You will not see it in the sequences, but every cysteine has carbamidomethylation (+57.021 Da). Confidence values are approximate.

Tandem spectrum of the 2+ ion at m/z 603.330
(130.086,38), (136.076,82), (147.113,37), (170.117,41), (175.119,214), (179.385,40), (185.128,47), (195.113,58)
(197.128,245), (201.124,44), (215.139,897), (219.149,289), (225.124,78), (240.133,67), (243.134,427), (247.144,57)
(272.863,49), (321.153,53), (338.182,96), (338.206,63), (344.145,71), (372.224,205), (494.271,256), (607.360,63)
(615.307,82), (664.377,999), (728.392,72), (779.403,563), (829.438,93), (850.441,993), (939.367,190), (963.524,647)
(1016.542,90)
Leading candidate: EIIADGLK(fo)YR
Estimated confidence: 90%
Share of listed intensity explained: 76%
Cleavages seen: 8 of 9
Organism: Mus musculus
Neutral mass: 1204.645 Da
Stretches of unproven order: E1-I2
Assignments: {"immonium Y": 136.076, "y1": 175.119, "IA internal": 185.128, "a2": 215.139, "b2-H2O": 225.124, "b2": 243.134, "y2-NH3": 321.153, "y2": 338.182, "b3-H2O": 338.206, "y3": 494.271, "y4": 607.360, "y5": 664.377, "y6": 779.403, "y7": 850.441, "y8": 963.524}

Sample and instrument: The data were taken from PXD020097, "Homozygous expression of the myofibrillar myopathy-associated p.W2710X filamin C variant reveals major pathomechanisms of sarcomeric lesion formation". The sample is from Mus musculus. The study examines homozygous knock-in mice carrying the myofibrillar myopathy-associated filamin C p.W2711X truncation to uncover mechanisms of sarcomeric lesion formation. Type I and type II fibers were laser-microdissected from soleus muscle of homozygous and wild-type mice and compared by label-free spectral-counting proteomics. Sample conditions: material: soleus muscle fiber sarcoplasm, laser-microdissected; extract: tryptic digest. Digestion was done with trypsin. Instrument used: Q Exactive.